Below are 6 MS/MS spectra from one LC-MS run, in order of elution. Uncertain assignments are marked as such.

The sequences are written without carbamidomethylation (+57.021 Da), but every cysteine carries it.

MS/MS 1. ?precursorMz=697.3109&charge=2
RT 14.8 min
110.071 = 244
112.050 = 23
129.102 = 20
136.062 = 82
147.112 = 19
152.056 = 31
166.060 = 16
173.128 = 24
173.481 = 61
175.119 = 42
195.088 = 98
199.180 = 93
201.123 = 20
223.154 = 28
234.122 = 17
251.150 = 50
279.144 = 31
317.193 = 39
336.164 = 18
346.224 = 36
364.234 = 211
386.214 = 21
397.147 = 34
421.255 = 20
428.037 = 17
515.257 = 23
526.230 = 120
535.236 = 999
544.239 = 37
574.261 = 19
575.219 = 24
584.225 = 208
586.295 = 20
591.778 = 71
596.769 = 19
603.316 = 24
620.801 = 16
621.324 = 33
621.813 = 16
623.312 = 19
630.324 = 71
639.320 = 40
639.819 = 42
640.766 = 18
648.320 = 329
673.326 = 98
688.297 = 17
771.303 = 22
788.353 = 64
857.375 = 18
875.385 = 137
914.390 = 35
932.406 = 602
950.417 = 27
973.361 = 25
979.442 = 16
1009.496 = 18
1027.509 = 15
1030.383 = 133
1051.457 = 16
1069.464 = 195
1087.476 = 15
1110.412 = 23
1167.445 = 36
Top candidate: no reliable match

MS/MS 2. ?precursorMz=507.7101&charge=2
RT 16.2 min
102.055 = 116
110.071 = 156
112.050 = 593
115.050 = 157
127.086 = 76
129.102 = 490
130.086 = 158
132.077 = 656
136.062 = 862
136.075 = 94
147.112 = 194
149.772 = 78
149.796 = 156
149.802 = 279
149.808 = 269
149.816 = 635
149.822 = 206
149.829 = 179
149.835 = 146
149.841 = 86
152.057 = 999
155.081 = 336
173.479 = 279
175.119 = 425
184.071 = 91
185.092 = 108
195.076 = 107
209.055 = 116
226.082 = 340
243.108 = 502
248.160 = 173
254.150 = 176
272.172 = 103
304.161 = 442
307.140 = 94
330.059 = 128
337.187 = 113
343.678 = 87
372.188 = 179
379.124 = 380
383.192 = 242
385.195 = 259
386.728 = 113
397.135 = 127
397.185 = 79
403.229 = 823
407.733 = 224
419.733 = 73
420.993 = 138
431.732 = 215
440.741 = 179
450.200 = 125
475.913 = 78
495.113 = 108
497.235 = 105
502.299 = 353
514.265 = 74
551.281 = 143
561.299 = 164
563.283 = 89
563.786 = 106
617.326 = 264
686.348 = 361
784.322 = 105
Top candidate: ETS[Phospho]DVVER
Estimated probability: 98%
Molecular formula: C37H64N11O20P
Error: -1.0 ppm
Explained intensity: 20%
Assigned peaks:
102.055 = 116 = a1+
110.071 = 156 = unknown
112.050 = 593 = unknown
115.050 = 157 = unknown
127.086 = 76 = unknown
129.102 = 490 = unknown
130.086 = 158 = unknown
132.077 = 656 = unknown
136.062 = 862 = unknown
136.075 = 94 = unknown
147.112 = 194 = unknown
149.772 = 78 = unknown
149.796 = 156 = unknown
149.802 = 279 = unknown
149.808 = 269 = unknown
149.816 = 635 = unknown
149.822 = 206 = unknown
149.829 = 179 = unknown
149.835 = 146 = unknown
149.841 = 86 = unknown
152.057 = 999 = unknown
155.081 = 336 = unknown
173.479 = 279 = unknown
175.119 = 425 = y1+
184.071 = 91 = unknown
185.092 = 108 = unknown
195.076 = 107 = unknown
209.055 = 116 = unknown
226.082 = 340 = unknown
243.108 = 502 = unknown
248.160 = 173 = unknown
254.150 = 176 = unknown
272.172 = 103 = unknown
304.161 = 442 = y2+
307.140 = 94 = unknown
330.059 = 128 = unknown
337.187 = 113 = unknown
343.678 = 87 = y6-H3PO4++
372.188 = 179 = unknown
379.124 = 380 = unknown
383.192 = 242 = unknown
385.195 = 259 = unknown
386.728 = 113 = unknown
397.135 = 127 = unknown
397.185 = 79 = unknown
403.229 = 823 = y3+
407.733 = 224 = unknown
419.733 = 73 = unknown
420.993 = 138 = unknown
431.732 = 215 = unknown
440.741 = 179 = unknown
450.200 = 125 = unknown
475.913 = 78 = unknown
495.113 = 108 = b4-H2O+
497.235 = 105 = unknown
502.299 = 353 = y4+
514.265 = 74 = unknown
551.281 = 143 = unknown
561.299 = 164 = unknown
563.283 = 89 = unknown
563.786 = 106 = unknown
617.326 = 264 = y5+
686.348 = 361 = y6-H3PO4+
784.322 = 105 = y6+

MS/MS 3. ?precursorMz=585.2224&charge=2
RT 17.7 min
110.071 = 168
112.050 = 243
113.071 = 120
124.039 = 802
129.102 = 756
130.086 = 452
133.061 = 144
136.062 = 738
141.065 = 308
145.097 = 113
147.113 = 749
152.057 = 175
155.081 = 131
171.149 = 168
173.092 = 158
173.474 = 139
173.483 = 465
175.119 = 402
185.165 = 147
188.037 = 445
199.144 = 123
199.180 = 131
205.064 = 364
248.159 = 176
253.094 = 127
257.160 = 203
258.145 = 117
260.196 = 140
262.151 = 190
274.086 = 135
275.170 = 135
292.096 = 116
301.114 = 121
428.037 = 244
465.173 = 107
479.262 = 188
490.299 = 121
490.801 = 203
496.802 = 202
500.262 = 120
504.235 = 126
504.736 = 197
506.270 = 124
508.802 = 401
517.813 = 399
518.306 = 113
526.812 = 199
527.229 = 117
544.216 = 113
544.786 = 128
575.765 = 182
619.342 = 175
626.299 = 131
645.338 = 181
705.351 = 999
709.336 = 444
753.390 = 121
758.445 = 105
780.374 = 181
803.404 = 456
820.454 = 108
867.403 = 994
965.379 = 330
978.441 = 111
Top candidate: GM[Oxidation]SAT[Phospho]M[Oxidation]GFQK
Estimated probability: 98%
Molecular formula: C44H73N12O19PS2
Error: +0.7 ppm
Explained intensity: 34%
Assigned peaks:
110.071 = 168 = unknown
112.050 = 243 = unknown
113.071 = 120 = unknown
124.039 = 802 = unknown
129.102 = 756 = y1-H2O+
130.086 = 452 = y1-NH3+
133.061 = 144 = unknown
136.062 = 738 = unknown
141.065 = 308 = b2-CH4SO+
145.097 = 113 = unknown
147.113 = 749 = y1+
152.057 = 175 = unknown
155.081 = 131 = unknown
171.149 = 168 = unknown
173.092 = 158 = unknown
173.474 = 139 = unknown
173.483 = 465 = unknown
175.119 = 402 = unknown
185.165 = 147 = unknown
188.037 = 445 = unknown
199.144 = 123 = unknown
199.180 = 131 = unknown
205.064 = 364 = b2+
248.159 = 176 = unknown
253.094 = 127 = unknown
257.160 = 203 = y2-H2O+
258.145 = 117 = y2-NH3+
260.196 = 140 = unknown
262.151 = 190 = unknown
274.086 = 135 = b3-H2O+
275.170 = 135 = y2+
292.096 = 116 = b3+
301.114 = 121 = unknown
428.037 = 244 = unknown
465.173 = 107 = unknown
479.262 = 188 = y4+
490.299 = 121 = unknown
490.801 = 203 = unknown
496.802 = 202 = unknown
500.262 = 120 = unknown
504.235 = 126 = unknown
504.736 = 197 = unknown
506.270 = 124 = unknown
508.802 = 401 = unknown
517.813 = 399 = unknown
518.306 = 113 = unknown
526.812 = 199 = unknown
527.229 = 117 = unknown
544.216 = 113 = unknown
544.786 = 128 = unknown
575.765 = 182 = unknown
619.342 = 175 = unknown
626.299 = 131 = y5+
645.338 = 181 = unknown
705.351 = 999 = unknown
709.336 = 444 = y6-H3PO4+
753.390 = 121 = unknown
758.445 = 105 = unknown
780.374 = 181 = y7-H3PO4+
803.404 = 456 = unknown
820.454 = 108 = unknown
867.403 = 994 = y8-H3PO4+
965.379 = 330 = y8+
978.441 = 111 = unknown

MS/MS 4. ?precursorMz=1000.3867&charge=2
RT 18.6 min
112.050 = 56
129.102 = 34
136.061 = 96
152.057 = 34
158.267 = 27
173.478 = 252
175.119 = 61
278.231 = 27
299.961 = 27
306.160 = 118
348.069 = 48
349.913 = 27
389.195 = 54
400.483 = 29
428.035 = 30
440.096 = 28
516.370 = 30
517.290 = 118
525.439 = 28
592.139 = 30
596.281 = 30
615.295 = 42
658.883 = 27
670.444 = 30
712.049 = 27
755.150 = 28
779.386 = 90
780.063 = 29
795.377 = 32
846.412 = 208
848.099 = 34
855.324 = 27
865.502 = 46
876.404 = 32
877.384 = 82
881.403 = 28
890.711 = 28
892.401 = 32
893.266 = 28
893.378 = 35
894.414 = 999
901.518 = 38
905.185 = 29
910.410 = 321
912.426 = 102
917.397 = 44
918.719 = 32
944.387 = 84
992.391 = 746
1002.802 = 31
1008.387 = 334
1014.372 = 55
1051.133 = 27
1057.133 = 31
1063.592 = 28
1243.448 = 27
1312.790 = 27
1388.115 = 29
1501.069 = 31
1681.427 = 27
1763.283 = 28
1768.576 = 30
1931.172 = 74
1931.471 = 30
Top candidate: no peptide assigned

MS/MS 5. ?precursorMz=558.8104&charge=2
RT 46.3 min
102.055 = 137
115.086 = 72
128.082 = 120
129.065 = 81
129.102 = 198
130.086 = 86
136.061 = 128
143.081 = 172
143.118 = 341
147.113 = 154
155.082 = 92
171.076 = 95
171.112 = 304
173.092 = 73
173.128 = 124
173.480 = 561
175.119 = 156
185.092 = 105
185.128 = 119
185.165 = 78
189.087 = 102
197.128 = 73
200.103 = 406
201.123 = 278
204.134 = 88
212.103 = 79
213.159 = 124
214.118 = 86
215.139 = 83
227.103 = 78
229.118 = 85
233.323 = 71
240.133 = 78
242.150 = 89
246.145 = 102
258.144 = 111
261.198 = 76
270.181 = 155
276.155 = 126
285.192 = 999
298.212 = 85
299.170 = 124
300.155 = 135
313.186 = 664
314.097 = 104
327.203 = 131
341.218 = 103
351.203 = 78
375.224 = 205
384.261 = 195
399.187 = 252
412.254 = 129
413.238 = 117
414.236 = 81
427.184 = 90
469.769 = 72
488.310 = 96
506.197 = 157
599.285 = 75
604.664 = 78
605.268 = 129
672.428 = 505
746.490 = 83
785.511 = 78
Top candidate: ESDILAIVEK
Estimated probability: 95%
Molecular formula: C49H85N11O18
Error: -1.0 ppm
Explained intensity: 19%
Assigned peaks:
102.055 = 137 = a1+
115.086 = 72 = unknown
128.082 = 120 = unknown
129.065 = 81 = unknown
129.102 = 198 = y1-H2O+
130.086 = 86 = y1-NH3+
136.061 = 128 = unknown
143.081 = 172 = unknown
143.118 = 341 = unknown
147.113 = 154 = y1+
155.082 = 92 = unknown
171.076 = 95 = unknown
171.112 = 304 = unknown
173.092 = 73 = unknown
173.128 = 124 = unknown
173.480 = 561 = unknown
175.119 = 156 = unknown
185.092 = 105 = unknown
185.128 = 119 = unknown
185.165 = 78 = unknown
189.087 = 102 = a2+
197.128 = 73 = unknown
200.103 = 406 = unknown
201.123 = 278 = unknown
204.134 = 88 = unknown
212.103 = 79 = unknown
213.159 = 124 = unknown
214.118 = 86 = unknown
215.139 = 83 = unknown
227.103 = 78 = unknown
229.118 = 85 = unknown
233.323 = 71 = unknown
240.133 = 78 = unknown
242.150 = 89 = unknown
246.145 = 102 = unknown
258.144 = 111 = y2-H2O+
261.198 = 76 = unknown
270.181 = 155 = unknown
276.155 = 126 = y2+
285.192 = 999 = unknown
298.212 = 85 = unknown
299.170 = 124 = unknown
300.155 = 135 = unknown
313.186 = 664 = unknown
314.097 = 104 = b3-H2O+
327.203 = 131 = unknown
341.218 = 103 = unknown
351.203 = 78 = unknown
375.224 = 205 = y3+
384.261 = 195 = unknown
399.187 = 252 = unknown
412.254 = 129 = unknown
413.238 = 117 = unknown
414.236 = 81 = unknown
427.184 = 90 = b4-H2O+
469.769 = 72 = unknown
488.310 = 96 = y4+
506.197 = 157 = unknown
599.285 = 75 = unknown
604.664 = 78 = unknown
605.268 = 129 = unknown
672.428 = 505 = y6+
746.490 = 83 = unknown
785.511 = 78 = y7+

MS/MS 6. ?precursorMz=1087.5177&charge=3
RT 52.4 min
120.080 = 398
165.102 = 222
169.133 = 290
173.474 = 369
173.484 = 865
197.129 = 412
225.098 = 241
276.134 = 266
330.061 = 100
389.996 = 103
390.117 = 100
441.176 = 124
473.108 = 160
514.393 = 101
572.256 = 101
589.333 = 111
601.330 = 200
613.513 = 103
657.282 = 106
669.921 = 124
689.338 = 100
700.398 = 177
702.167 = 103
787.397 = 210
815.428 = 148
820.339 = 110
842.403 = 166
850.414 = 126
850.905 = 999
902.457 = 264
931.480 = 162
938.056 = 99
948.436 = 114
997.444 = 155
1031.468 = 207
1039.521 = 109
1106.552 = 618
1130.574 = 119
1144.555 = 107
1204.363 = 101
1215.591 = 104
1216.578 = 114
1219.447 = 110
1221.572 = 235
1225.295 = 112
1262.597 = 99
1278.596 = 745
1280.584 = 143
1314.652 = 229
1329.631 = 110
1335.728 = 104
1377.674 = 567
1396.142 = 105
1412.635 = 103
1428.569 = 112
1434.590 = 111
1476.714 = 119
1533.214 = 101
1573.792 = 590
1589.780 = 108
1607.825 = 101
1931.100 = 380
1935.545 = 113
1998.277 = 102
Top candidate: FQPT[Phospho]LDYDDKTIAVPVVGDGFSDVSPEIR
Estimated probability: 50%
Alternatives: FQPTLDYDDKT[Phospho]IAVPVVGDGFSDVSPEIR [25%]; FQPTLDY[Phospho]DDKTIAVPVVGDGFSDVSPEIR [15%]
The site of the modification is ambiguous.
Assigned peaks under the best match:
120.080 = 398 = immonium F
165.102 = 222 = unknown
169.133 = 290 = unknown
173.474 = 369 = unknown
173.484 = 865 = unknown
197.129 = 412 = unknown
225.098 = 241 = unknown
276.134 = 266 = b2+
330.061 = 100 = unknown
389.996 = 103 = unknown
390.117 = 100 = unknown
441.176 = 124 = unknown
473.108 = 160 = unknown
514.393 = 101 = unknown
572.256 = 101 = unknown
589.333 = 111 = unknown
601.330 = 200 = y5+
613.513 = 103 = unknown
657.282 = 106 = unknown
669.921 = 124 = unknown
689.338 = 100 = y13++
700.398 = 177 = y6+
702.167 = 103 = unknown
787.397 = 210 = y15++
815.428 = 148 = y7+
820.339 = 110 = unknown
842.403 = 166 = unknown
850.414 = 126 = unknown
850.905 = 999 = unknown
902.457 = 264 = y8+
931.480 = 162 = unknown
938.056 = 99 = unknown
948.436 = 114 = unknown
997.444 = 155 = unknown
1031.468 = 207 = unknown
1039.521 = 109 = unknown
1106.552 = 618 = y10+
1130.574 = 119 = unknown
1144.555 = 107 = unknown
1204.363 = 101 = unknown
1215.591 = 104 = unknown
1216.578 = 114 = unknown
1219.447 = 110 = unknown
1221.572 = 235 = y11+
1225.295 = 112 = unknown
1262.597 = 99 = unknown
1278.596 = 745 = y12+
1280.584 = 143 = unknown
1314.652 = 229 = unknown
1329.631 = 110 = unknown
1335.728 = 104 = unknown
1377.674 = 567 = y13+
1396.142 = 105 = unknown
1412.635 = 103 = unknown
1428.569 = 112 = unknown
1434.590 = 111 = unknown
1476.714 = 119 = y14+
1533.214 = 101 = unknown
1573.792 = 590 = y15+
1589.780 = 108 = b14-H3PO4+
1607.825 = 101 = unknown
1931.100 = 380 = unknown
1935.545 = 113 = unknown
1998.277 = 102 = unknown

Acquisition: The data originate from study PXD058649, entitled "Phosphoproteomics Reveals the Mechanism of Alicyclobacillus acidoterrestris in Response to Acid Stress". Sample from Alicyclobacillus acidoterrestris. The study asks how the juice-spoilage bacterium Alicyclobacillus acidoterrestris responds to acid stress at the level of protein phosphorylation. Log-phase cells were moved into medium at pH 2.0, 2.5, 3.0 or 4.0 (control) for 20 or 60 minutes and analysed by quantitative phosphoproteomics. Cells ground in liquid nitrogen, lysed in urea buffer, TCA precipitated, trypsin digested, reduced and alkylated; phosphopeptides enriched; LC-MS/MS on Q Exactive HF. Conditions of this sample: material: cells; medium: AAM medium. Digestion was done with trypsin. The instrument was Q Exactive HF, and the fragmentation method was HCD.